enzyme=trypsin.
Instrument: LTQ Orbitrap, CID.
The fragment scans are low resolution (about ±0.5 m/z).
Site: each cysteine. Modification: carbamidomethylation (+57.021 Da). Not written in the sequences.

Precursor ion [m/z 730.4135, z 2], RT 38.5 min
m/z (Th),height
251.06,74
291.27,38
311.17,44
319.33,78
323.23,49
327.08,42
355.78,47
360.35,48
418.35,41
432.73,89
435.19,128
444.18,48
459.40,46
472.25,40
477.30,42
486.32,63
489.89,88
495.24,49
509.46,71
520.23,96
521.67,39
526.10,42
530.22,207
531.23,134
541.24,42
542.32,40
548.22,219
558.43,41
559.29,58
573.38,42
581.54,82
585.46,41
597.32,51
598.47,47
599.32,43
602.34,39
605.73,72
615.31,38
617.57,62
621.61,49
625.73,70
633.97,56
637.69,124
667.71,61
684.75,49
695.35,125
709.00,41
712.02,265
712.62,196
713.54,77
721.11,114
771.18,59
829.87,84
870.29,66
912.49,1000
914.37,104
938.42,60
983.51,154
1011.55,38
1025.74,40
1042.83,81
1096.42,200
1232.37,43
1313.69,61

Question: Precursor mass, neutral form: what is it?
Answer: A neutral mass of 1458.812 Da follows from (m/z − 1.00728) × 2.

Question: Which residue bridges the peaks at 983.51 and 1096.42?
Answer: The spacing comes out at 112.91. That corresponds to leucine or isoleucine (L/I), residue mass 113.08.

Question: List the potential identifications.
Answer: SYILAPVGLQVGDK
Estimated probability: 0.99

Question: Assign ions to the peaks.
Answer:
b2: 251.06
y4: 418.35
b4-H2O: 459.40
b4: 477.30
a5: 520.23
b5-H2O: 530.22
b5: 548.22
parent-H2O++: 721.11
y9: 912.49
b9: 914.37
y10: 983.51
y11: 1096.42
b13: 1313.69